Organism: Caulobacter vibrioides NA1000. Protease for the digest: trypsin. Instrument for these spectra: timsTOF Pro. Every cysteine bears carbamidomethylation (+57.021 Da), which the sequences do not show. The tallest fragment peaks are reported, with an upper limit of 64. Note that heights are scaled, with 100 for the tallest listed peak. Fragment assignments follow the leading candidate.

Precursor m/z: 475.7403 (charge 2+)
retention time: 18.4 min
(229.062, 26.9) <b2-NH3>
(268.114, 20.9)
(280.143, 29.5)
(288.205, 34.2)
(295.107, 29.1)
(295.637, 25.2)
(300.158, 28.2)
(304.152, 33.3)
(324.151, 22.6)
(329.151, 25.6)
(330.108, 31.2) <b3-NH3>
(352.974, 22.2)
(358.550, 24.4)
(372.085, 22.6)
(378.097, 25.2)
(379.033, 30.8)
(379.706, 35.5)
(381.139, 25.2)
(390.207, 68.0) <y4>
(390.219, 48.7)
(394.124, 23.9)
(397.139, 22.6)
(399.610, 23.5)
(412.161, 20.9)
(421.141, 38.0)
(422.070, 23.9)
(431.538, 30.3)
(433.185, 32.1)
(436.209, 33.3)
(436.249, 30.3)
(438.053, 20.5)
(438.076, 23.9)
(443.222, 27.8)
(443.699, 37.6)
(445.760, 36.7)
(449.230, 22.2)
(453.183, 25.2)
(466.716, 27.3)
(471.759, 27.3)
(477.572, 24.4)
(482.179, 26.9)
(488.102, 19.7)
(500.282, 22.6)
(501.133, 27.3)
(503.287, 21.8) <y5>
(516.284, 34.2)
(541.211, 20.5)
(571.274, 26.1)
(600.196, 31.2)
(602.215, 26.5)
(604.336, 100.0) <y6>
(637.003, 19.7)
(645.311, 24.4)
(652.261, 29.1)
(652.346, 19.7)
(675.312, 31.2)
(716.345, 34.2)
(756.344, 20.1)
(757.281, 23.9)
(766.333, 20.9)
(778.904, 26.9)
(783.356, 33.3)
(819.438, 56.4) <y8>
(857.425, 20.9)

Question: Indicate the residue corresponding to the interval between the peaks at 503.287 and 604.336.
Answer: Gap 101.049: threonine (T), residue mass 101.048.

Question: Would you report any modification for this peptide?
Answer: Nope.

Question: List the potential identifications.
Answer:
1. MNTTITGGR (prob. 0.98)

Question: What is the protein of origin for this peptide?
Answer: Major facilitator superfamily transporter (CCNA_01340, A0A0H3C939), residues 1 to 9.

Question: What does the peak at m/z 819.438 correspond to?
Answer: Peak at m/z 819.438, assigned y8: the last 8 residues (NTTITGGR), charge 1+.